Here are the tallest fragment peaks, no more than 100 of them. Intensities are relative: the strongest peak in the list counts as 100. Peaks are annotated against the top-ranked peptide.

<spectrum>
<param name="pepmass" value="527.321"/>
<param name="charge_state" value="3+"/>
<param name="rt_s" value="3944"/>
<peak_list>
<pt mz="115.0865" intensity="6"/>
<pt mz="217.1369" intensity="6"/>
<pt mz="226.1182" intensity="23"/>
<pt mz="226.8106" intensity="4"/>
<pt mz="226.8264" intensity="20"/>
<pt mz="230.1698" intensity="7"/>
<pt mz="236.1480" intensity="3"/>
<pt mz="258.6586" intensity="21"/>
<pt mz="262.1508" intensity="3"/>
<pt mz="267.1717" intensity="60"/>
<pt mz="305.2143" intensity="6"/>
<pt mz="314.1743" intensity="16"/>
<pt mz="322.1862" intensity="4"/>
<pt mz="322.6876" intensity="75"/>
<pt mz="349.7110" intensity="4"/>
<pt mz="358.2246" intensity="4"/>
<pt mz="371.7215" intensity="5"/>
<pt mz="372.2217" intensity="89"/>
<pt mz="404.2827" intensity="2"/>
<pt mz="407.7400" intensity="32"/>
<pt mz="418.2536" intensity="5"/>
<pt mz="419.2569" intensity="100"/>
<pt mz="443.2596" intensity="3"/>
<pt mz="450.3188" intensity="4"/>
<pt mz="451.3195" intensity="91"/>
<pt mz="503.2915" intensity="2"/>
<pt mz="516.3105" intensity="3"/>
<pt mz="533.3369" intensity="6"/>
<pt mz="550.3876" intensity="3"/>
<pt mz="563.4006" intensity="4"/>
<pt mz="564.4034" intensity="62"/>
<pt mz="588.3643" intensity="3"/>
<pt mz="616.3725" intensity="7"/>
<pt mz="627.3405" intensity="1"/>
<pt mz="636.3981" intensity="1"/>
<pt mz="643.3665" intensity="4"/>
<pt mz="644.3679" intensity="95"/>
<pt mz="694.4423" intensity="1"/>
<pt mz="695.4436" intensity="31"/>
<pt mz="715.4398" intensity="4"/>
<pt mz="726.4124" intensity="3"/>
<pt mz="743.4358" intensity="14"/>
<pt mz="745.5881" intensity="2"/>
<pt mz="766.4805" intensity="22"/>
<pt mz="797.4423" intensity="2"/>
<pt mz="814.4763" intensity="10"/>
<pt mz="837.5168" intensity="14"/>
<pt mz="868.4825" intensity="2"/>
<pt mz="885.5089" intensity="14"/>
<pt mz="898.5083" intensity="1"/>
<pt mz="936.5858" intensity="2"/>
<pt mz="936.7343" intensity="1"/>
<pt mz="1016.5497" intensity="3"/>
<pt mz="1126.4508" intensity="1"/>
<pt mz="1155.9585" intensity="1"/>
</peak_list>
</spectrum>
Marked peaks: 419.2569 is b1, 644.3679 is b3, 451.3195 is y1, 564.4034 is y2, 695.4436 is y3, 226.1182 is PQ internal, 766.4805 is y4, 837.5168 is y5, 743.4358 is b4, 885.5089 is b6, 814.4763 is b5, 616.3725 is a3, 305.2143 is tag ion, 715.4398 is a4, 726.4124 is b4-17, 516.3105 is b2, 1016.5497 is b7, 936.5858 is y6, 868.4825 is b6-17, 797.4423 is b5-17, 627.3405 is b3-17
Proposed peptides:
1. (tmtpro)-NPQVAAMLK(tmtpro) (confidence 99%)
Calculated mass: 1578.9413 Da | Matched intensity: 56% | Cleavages seen: 8 of 8 | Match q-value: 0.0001 | Order not shown by the fragments: none

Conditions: Peptides were produced with trypsin as the protease. Run on Orbitrap Fusion Lumos.